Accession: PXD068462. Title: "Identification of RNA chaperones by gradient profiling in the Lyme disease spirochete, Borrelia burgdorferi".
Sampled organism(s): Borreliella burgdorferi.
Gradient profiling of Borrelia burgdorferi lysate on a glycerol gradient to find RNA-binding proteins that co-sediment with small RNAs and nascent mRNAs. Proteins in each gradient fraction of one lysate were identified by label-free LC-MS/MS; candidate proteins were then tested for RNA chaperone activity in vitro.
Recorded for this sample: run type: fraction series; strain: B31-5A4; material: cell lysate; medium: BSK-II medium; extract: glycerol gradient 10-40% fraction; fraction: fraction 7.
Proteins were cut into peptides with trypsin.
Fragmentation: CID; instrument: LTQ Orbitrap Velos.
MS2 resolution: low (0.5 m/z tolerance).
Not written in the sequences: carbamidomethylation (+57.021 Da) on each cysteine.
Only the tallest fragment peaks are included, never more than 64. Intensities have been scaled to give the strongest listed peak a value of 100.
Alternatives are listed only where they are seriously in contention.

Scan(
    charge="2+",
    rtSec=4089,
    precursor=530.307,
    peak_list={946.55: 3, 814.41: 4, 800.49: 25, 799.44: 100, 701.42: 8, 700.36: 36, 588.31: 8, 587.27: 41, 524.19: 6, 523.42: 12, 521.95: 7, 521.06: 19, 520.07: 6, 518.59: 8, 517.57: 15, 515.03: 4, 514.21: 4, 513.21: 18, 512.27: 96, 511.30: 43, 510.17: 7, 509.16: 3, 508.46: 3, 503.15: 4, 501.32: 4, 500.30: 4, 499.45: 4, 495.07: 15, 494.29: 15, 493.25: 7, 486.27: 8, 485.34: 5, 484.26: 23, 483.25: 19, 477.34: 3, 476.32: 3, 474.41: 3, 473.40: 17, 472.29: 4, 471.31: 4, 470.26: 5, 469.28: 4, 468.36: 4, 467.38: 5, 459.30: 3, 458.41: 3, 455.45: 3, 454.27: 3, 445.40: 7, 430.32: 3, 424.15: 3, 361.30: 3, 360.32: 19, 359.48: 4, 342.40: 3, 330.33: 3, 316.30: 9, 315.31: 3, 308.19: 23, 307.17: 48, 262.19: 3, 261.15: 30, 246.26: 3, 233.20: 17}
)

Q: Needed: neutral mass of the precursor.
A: In daltons, 1058.599, from (m/z − 1.00728) × 2.

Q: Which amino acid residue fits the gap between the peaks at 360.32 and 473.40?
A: Delta = 113.08; match: leucine or isoleucine (L/I) (residue mass 113.08).

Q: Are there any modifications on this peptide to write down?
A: Modifications to report: none.

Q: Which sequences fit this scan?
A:
  IFVLPEDVK, probability 0.99

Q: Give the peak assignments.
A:
a2	233.20
y2	246.26
b2	261.15
b3	360.32
y4-H2O	472.29
b4	473.40
b4 isotope	474.41
parent-H2O++	521.06
y5	587.27
y5 isotope	588.31
y6	700.36
y6 isotope	701.42
y7	799.44
y7 isotope	800.49
b7	814.41
y8	946.55

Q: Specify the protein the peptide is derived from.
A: MoxR protein (moxR, Q44925), residues 283 to 291.

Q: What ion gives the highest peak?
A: Assignment for m/z 799.44: y7, i.e. the last 7 residues (VLPEDVK), charge 1+.

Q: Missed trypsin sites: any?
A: Count: 0.